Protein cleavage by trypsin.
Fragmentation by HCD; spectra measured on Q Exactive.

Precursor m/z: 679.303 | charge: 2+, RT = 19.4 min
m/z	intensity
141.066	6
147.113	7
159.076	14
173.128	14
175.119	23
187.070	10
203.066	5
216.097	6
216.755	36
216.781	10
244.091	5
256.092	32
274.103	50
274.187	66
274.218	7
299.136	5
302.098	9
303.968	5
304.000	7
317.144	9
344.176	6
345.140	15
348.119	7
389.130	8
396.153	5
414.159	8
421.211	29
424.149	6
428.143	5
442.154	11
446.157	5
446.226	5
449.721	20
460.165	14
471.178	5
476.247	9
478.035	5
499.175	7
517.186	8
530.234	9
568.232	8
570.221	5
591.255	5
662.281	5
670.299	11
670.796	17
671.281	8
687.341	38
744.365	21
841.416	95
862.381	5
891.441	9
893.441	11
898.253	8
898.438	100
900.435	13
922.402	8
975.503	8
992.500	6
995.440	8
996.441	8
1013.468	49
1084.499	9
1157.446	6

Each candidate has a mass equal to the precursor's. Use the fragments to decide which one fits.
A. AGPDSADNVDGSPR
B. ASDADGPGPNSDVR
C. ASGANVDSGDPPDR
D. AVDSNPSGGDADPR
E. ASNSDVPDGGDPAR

Answer: B (ASDADGPGPNSDVR). b and y ions matched in the spectrum: 2 for A, 16 for B, 3 for C, 1 for D and 2 for E.

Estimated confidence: secure, 99%
Marked peaks: 175.119 y(1), 274.187 y(2), 476.247 y(4), 687.341 y(6), 744.365 y(7), 841.416 y(8), 421.211 y(8)^2, 898.438 y(9), 449.721 y(9)^2, 1013.468 y(10), 1084.499 y(11), 159.076 b(2), 274.103 b(3), 345.140 b(4), 460.165 b(5), 517.186 b(6), 996.441 y(10)-NH3, 141.066 b(2)-H2O, 256.092 b(3)-H2O, 442.154 b(5)-H2O, 499.175 b(6)-H2O, 317.144 a(4), 670.299 prec-H2O^2, 187.070 internal DA, 203.066 internal SD, 244.091 internal ADG, 299.136 internal PNS, 302.098 internal DAD, 389.130 internal SDAD, 414.159 internal PNSD, 568.232 internal PGPNSD, 670.796 prec-H2O^2 M+1